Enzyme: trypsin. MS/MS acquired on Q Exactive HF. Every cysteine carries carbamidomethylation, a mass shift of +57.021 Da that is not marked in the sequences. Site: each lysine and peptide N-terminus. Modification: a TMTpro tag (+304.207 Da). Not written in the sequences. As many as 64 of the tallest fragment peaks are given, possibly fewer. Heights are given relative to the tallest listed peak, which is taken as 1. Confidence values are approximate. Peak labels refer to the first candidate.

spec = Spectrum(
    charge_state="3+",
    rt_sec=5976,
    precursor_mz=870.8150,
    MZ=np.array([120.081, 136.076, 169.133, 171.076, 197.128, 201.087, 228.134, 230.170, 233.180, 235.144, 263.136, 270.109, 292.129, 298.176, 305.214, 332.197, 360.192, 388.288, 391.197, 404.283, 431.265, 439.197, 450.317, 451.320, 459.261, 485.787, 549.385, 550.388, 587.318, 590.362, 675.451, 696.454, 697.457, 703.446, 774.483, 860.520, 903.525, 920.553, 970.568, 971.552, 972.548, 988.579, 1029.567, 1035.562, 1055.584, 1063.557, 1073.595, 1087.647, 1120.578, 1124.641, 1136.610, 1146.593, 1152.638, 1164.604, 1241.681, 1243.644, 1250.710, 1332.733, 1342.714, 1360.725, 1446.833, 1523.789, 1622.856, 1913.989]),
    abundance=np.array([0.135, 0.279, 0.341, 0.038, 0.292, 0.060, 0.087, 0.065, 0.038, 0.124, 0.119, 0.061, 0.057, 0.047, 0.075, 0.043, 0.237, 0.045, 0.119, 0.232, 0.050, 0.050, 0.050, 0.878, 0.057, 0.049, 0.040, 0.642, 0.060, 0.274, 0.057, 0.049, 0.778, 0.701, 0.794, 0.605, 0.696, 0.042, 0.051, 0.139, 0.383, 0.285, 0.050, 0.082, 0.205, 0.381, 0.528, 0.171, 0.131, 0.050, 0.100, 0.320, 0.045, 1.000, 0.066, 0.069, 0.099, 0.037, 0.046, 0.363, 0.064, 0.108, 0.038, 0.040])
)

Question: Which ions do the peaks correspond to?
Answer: 451.320 = y_1, 550.388 = y_2, 697.457 = y_3, 860.520 = y_4, 988.579 = y_5, 1087.647 = y_6, 1250.710 = y_7, 1446.833 = y_9, 404.283 = b_1, 590.362 = b_2, 703.446 = b_3, 774.483 = b_4, 903.525 = b_5, 1063.557 = b_6, 1164.604 = b_7, 1360.725 = b_9, 1523.789 = b_10, 1622.856 = b_11, 1913.989 = b_13, 971.552 = y_5-NH3, 1146.593 = b_7-H2O, 1243.644 = b_8-H2O, 1342.714 = b_9-H2O, 675.451 = a_3, 1035.562 = a_6, 1136.610 = a_7, 1332.733 = a_9, 169.133 = internal-PV-CO, 197.128 = internal-PV, 201.087 = internal-AE, 228.134 = internal-VQ, 292.129 = internal-QY, 298.176 = internal-TPV, 360.192 = internal-PVY, 391.197 = internal-YVQ, 439.197 = internal-QYF, 459.261 = internal-PVYV, 587.318 = internal-PVYVQ, 120.081 = immonium F, 136.076 = immonium Y, 305.214 = whole tag

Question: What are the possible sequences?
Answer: VWLAECTPVYVQYFVK (prob. 99%)

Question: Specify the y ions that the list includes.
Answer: y1, y2, y3, y4, y5, y6, y7 and y9.

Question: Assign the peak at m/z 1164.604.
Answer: The peak at m/z 1164.604 comes from b_7, that is, the first 7 residues (VWLAECT), charge 1+.

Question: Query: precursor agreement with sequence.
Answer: The deviation from the calculated m/z of 870.8144 is +0.7 ppm.